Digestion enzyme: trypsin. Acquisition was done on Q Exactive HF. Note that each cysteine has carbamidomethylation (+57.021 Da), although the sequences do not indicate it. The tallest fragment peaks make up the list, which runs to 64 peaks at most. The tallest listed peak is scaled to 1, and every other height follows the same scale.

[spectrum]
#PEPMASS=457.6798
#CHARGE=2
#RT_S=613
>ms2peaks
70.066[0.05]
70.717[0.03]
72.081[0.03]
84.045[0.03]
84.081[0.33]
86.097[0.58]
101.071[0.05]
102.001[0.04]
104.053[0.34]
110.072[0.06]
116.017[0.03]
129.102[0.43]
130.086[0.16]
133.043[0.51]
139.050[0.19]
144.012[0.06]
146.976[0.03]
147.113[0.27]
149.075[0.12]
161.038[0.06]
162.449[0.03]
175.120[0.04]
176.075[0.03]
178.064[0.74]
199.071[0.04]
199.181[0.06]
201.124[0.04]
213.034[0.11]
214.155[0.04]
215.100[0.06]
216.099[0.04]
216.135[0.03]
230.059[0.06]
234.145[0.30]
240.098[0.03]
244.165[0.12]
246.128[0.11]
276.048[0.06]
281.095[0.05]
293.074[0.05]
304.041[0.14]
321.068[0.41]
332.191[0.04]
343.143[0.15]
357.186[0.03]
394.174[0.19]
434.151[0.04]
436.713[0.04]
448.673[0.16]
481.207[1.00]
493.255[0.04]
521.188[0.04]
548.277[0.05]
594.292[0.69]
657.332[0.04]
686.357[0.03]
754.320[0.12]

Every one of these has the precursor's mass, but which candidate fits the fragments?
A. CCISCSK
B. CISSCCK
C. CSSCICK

A; CCISCSK. How many b and y ions does each candidate match? 9 for A, 2 for B and 2 for C.

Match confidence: 99%
Fragment ions: 147.113 y1 | 234.145 y2 | 394.174 y3 | 481.207 y4 | 594.292 y5 | 754.320 y6 | 321.068 b2 | 434.151 b3 | 521.188 b4 | 129.102 y1-H2O | 130.086 y1-NH3 | 216.135 y2-H2O | 133.043 a1 | 293.074 a2 | 448.673 p-H2O++ | 201.124 internal-IS | 84.081 Imm-K-NH3 | 86.097 Imm-L/I